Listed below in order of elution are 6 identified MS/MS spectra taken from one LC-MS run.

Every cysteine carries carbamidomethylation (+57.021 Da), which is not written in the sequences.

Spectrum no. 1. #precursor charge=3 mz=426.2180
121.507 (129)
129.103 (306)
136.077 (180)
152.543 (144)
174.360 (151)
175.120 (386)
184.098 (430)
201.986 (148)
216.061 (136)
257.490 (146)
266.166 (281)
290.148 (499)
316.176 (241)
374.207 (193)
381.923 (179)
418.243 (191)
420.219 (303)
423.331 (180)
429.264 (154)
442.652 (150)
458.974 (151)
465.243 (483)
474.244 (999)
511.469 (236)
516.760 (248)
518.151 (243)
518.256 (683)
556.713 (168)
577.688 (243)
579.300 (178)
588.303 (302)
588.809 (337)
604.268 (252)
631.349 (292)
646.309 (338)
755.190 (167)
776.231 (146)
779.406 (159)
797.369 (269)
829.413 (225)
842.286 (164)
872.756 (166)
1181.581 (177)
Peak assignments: 175.120 -> y1, 290.148 -> y2, 316.176 -> y4²⁺, 420.219 -> parent-H2O³⁺, 518.256 -> y3, 579.300 -> y9-H2O²⁺, 588.303 -> y9²⁺, 588.809 -> y9²⁺ M+1, 631.349 -> y4, 646.309 -> b6, 829.413 -> y6-H2O
Putative peptide: TKEASELK[Succinyl]DR
Posterior probability: 0.95
Competing matches: none
Precursor error: +1.2 ppm
Matched intensity: 34%
From protein: GrpE protein homolog, mitochondrial (MGE1, P38523)
Location: 78-87
Residues the ladder does not order: K2-E6

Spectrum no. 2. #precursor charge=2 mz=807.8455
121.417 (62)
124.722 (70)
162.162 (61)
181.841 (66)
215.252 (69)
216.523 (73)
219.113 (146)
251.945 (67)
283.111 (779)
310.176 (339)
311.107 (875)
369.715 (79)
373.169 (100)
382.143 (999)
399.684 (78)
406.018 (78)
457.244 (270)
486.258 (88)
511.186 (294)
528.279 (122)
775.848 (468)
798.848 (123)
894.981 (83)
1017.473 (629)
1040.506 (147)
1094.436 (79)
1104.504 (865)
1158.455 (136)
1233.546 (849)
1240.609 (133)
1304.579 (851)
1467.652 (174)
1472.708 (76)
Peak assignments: 219.113 -> internal AF, 283.111 -> a2, 310.176 -> y2, 311.107 -> b2, 382.143 -> b3, 457.244 -> y3, 511.186 -> b4, 528.279 -> y4, 775.848 -> parent-CH4SO²⁺, 798.848 -> parent-H2O²⁺, 1017.473 -> y8, 1040.506 -> y9-CH4SO, 1104.504 -> y9, 1158.455 -> b10, 1233.546 -> y10, 1304.579 -> y11, 1467.652 -> y12
Putative peptide: M[Oxidation]YAESGGM[Oxidation]K[Succinyl]AFYK
Posterior probability: 0.99
Competing matches: none
Precursor error: +1.4 ppm
Matched intensity: 86%
From protein: Mitochondrial phosphate carrier protein 2 (PIC2, P40035)
Location: 155-167
Residues the ladder does not order: G6-K9, Y12-K13

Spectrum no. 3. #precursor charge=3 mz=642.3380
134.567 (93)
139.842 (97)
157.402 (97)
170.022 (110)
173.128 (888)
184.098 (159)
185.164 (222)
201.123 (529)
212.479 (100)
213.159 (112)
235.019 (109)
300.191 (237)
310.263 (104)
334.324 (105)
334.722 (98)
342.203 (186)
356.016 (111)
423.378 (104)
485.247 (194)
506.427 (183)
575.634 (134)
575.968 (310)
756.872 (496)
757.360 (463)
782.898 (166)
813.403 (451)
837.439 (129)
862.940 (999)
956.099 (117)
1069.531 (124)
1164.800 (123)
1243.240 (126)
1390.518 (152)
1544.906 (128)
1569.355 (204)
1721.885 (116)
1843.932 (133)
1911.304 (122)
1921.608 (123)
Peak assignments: 173.128 -> a2, 185.164 -> internal IV-CO, 201.123 -> b2, 213.159 -> internal IV, 300.191 -> b3, 342.203 -> internal IK[Succinyl], 485.247 -> y4, 575.634 -> y14³⁺, 756.872 -> y12²⁺, 813.403 -> y13²⁺, 837.439 -> b14-H2O²⁺, 862.940 -> y14²⁺, 1069.531 -> y9
Putative peptide: SIVIK[Succinyl]NTDENLINHSK
Posterior probability: 0.90
Competing matches: none
Precursor error: +1.0 ppm
Matched intensity: 56%
From protein: NifU-like protein, mitochondrial (NFU1, P32860)
Location: 52-67
Residues the ladder does not order: S1-I2, K5-T7, D8-I12, N13-K16

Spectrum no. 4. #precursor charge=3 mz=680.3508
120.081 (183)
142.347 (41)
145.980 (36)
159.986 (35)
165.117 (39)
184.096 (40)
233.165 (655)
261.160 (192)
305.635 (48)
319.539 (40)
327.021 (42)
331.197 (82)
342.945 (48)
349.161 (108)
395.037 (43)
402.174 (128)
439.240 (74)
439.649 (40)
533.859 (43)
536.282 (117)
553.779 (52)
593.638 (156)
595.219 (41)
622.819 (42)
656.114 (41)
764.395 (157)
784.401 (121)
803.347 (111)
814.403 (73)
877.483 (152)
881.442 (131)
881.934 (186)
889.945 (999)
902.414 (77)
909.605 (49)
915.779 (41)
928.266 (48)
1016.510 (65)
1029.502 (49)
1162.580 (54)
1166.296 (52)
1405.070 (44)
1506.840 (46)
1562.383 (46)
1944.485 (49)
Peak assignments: 120.081 -> imm. F, 233.165 -> a2, 261.160 -> b2, 349.161 -> internal PNH, 439.240 -> y7²⁺, 536.282 -> y5, 764.395 -> y6, 784.401 -> y14²⁺, 877.483 -> y7, 881.442 -> y16-NH3²⁺, 889.945 -> y16²⁺, 1162.580 -> b11
Putative peptide: FLPNHPGGQDVIK[Succinyl]FNAGK
Posterior probability: 0.85
Competing matches: FLPNHPGGQDVIKFNAGK[Succinyl] (0.05)
Precursor error: +1.6 ppm
Matched intensity: 60%
From protein: L-lactate dehydrogenase (cytochrome) (CYB2, P00175)
Location: 119-136
Residues the ladder does not order: F1-L2, P3-N4, H5-V11, F14-K18

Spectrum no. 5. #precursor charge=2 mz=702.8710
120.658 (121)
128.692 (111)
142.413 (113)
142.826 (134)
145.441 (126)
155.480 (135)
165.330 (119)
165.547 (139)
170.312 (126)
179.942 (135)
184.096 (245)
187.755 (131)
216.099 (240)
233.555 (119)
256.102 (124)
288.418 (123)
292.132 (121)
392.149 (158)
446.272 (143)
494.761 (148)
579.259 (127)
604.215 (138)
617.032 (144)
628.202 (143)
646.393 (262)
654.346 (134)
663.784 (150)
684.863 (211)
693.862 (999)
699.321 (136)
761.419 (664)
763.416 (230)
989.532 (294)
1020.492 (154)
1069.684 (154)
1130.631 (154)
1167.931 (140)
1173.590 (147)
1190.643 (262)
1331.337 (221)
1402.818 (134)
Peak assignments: 216.099 -> b2, 446.272 -> y4, 646.393 -> y6, 693.862 -> parent-H2O²⁺, 761.419 -> y7, 989.532 -> y8
Putative peptide: QSSLK[Succinyl]DSLGTIR
Posterior probability: 0.90
Competing matches: none
Precursor error: +1.3 ppm
Matched intensity: 33%
From protein: Ribosome-recycling factor, mitochondrial (RRF1, P38771)
Location: 172-183
Residues the ladder does not order: Q1-S2, S3-L4, S7-L8, G9-R12

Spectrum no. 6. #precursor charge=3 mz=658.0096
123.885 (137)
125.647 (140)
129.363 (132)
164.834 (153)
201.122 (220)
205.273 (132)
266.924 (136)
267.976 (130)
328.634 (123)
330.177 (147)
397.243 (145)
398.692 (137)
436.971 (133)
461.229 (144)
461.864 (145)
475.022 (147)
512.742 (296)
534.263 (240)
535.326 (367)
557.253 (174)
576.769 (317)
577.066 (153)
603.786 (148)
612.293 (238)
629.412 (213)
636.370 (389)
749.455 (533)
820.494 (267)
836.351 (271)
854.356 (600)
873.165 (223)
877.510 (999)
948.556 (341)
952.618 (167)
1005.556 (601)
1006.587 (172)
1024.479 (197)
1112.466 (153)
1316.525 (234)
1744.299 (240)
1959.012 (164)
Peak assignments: 201.122 -> internal SI, 512.742 -> b10²⁺, 535.326 -> y5, 576.769 -> b12²⁺, 612.293 -> b13²⁺, 636.370 -> y6, 749.455 -> y7, 820.494 -> y8, 836.351 -> b8-H2O, 854.356 -> b8, 877.510 -> y9, 948.556 -> y10, 1005.556 -> y11, 1024.479 -> b10
Putative peptide: GK[Succinyl]HDTAGSIGAGALTGALFK
Posterior probability: 0.90
Competing matches: none
Precursor error: +0.4 ppm
Matched intensity: 56%
From protein: Mitochondrial import inner membrane translocase subunit TIM23 (TIM23, P32897)
Location: 171-190
Residues the ladder does not order: G1-S8, G16-K20

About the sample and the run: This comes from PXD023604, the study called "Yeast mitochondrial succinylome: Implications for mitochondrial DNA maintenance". In terms of species, the sample is from Saccharomyces cerevisiae. Mitoplast proteins acetone-precipitated, reduced, alkylated, trypsin-digested, oxidised with H2O2, C18 SPE; 5% kept for protein background, 95% enriched with anti-succinyllysine antibody resin; LC-MS/MS on LTQ Orbitrap Elite. Recorded for this sample: material: mitochondria (mitoplasts); genotype: wild type; extract: anti-succinyllysine enrichment. The protease used was trypsin. Fragment spectra were generated by HCD and measured on LTQ Orbitrap Elite.